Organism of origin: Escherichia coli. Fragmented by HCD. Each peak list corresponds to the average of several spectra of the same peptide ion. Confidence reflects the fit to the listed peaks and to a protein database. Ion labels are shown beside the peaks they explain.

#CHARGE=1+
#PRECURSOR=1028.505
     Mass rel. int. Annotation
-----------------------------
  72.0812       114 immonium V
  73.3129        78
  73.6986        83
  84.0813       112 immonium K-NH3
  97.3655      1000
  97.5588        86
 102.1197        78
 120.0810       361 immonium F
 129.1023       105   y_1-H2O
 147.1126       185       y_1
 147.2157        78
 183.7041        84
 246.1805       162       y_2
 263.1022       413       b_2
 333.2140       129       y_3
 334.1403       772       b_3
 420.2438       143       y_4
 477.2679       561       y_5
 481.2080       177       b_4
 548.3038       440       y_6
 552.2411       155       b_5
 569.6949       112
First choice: DFAFAGSSVK
Chance of being right: 99%
Formula: C47H69N11O15
Calculated monoisotopic mass: 1027.4975 Da
Bonds covered: 8 of 9
Source protein: Lysine/arginine/ornithine-binding periplasmic protein (argT, P09551)
Taxon: Escherichia coli